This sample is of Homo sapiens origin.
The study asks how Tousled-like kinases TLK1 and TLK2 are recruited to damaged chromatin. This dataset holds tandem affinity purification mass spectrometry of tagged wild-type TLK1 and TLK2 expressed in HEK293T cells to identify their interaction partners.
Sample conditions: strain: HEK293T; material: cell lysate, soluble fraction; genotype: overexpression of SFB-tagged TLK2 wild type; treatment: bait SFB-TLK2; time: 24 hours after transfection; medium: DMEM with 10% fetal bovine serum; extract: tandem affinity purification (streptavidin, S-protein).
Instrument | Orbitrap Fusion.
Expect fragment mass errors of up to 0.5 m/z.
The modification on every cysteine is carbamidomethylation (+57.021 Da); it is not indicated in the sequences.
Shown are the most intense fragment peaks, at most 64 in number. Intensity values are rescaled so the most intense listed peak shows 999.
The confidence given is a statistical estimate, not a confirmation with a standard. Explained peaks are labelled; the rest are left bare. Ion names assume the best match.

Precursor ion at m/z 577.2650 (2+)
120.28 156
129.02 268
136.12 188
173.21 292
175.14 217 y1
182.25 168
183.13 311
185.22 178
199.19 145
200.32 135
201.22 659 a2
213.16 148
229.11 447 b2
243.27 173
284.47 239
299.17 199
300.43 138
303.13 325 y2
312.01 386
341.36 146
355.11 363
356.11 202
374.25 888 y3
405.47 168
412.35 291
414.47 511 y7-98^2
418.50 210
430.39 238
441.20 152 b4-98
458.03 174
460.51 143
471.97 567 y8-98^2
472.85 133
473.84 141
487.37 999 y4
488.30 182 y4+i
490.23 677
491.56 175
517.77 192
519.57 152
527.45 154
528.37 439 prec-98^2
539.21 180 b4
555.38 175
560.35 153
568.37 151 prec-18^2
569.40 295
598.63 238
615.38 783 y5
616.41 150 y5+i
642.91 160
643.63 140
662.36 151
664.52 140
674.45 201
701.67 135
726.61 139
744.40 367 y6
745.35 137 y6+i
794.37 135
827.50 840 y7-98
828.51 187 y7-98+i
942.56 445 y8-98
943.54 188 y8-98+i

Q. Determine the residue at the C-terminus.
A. Arginine (R).

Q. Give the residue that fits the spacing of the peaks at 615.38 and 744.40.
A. The residue mass of glutamate (E) is 129.04, which matches the gap of 129.02.

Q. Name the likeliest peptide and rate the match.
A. LDT[+79.9663]EQLAQR, probability 0.99

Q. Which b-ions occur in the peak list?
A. b2 and b4.

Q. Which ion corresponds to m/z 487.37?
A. That's y4 at m/z 487.37, in other words the last 4 residues (LAQR), charge 1+.